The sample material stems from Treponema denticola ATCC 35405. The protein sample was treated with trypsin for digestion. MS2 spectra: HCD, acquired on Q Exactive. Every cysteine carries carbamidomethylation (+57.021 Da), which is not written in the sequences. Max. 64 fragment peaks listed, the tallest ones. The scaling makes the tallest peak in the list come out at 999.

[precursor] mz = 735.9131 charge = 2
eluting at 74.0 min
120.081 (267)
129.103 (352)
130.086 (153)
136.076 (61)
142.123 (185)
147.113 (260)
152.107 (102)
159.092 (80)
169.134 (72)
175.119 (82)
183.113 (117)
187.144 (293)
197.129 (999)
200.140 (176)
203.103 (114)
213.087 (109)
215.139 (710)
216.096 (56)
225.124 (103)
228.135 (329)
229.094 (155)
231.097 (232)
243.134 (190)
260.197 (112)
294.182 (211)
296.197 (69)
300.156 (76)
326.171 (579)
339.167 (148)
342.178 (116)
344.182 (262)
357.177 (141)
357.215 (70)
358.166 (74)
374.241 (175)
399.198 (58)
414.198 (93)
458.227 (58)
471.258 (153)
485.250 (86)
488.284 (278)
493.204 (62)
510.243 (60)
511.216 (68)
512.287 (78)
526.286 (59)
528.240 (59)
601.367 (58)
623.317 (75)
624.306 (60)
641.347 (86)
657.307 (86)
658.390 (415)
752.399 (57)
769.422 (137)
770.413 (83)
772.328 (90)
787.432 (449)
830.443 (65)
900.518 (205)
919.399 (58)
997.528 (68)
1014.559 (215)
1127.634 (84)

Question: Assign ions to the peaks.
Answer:
| m/z | ion |
|---|---|
| 147.113 | y1 +K |
| 260.197 | y2 +L |
| 374.241 | y3 +N |
| 488.284 | y4 +N |
| 601.367 | y5 +L |
| 658.390 | y6 +G |
| 787.432 | y7 +E |
| 900.518 | y8 +I |
| 1014.559 | y9 +N |
| 1127.634 | y10 +L |
| 215.139 | b2 +LT |
| 344.182 | b3 +E |
| 129.103 | y1-H2O |
| 130.086 | y1-NH3 |
| 357.215 | y3-NH3 |
| 471.258 | y4-NH3 |
| 769.422 | y7-H2O |
| 770.413 | y7-NH3 |
| 997.528 | y9-NH3 |
| 197.129 | b2-H2O |
| 326.171 | b3-H2O |
| 187.144 | a2 |
| 200.140 | int(LN-CO) |
| 203.103 | int(TE-CO) |
| 213.087 | int(TE-H2O) |
| 225.124 | int(EL-H2O) |
| 228.135 | int(LN) |
| 229.094 | int(NN) |
| 231.097 | int(TE) |
| 243.134 | int(EL) |
| 300.156 | int(IEG) |
| 339.167 | int(ELN-H2O) |
| 342.178 | int(LNN) |
| 357.177 | int(ELN) |
| 399.198 | int(GLNN) |
| 414.198 | int(NIEG) |
| 458.227 | int(TELN) |

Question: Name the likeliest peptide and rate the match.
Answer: LTELNIEGLNNLK (prob. 99%)